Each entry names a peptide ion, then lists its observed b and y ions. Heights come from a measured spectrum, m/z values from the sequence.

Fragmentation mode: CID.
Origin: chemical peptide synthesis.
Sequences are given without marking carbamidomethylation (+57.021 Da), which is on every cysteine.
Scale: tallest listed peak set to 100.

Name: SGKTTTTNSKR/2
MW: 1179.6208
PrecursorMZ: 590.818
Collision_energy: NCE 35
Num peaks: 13
175.119 6 y1
273.156 12 b3
374.203 19 b4
504.289 6 y4
518.791 50 y9^2
547.302 31 y10^2
576.299 25 b6
605.337 25 y5
706.384 31 y6
791.389 6 b8
807.432 94 y7
908.480 100 y8
1006.516 25 b10

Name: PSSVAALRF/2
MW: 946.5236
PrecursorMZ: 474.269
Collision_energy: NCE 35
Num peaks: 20
166.086 11 y1
185.092 21 b2
253.658 16 y4^2
272.124 10 b3
289.176 1 y5^2
322.187 14 y2
371.193 23 b4
382.227 7 y7^2
391.730 87 b8^2
425.743 4 y8^2
435.271 21 y3
442.230 15 b5
506.309 53 y4
513.267 7 b6
577.346 100 y5
626.351 5 b7
676.414 18 y6
763.446 66 y7
782.452 10 b8
850.478 25 y8

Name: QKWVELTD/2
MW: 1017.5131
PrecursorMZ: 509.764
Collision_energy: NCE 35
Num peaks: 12
235.092 75 y2
257.161 4 b2
348.177 39 y3
443.240 100 b3
445.735 11 y7^2
477.219 71 y4
542.309 32 b4
576.288 11 y5
671.351 18 b5
762.367 29 y6
784.435 43 b6
885.483 25 b7

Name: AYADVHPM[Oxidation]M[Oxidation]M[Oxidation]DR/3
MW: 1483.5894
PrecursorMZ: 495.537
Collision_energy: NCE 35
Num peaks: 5
235.108 8 b2
532.720 4 y8^2
590.233 4 y9^2
625.752 100 y10^2
707.283 6 y11^2

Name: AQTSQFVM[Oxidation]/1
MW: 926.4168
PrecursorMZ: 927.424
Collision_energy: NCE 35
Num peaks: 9
388.183 1 b4
412.190 4 y3
516.241 7 b5
540.249 5 y4
627.281 16 y5
663.310 27 b6
728.328 20 y6
762.378 100 b7
856.387 3 y7

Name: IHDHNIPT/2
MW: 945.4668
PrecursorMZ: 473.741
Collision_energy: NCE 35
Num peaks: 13
251.150 36 b2
252.122 7 b4^2
309.143 7 b5^2
330.202 75 y3
348.669 4 y6^2
366.177 7 b3
417.199 89 y7^2
444.245 21 y4
503.236 21 b4
581.304 4 y5
617.279 100 b5
696.331 39 y6
833.390 7 y7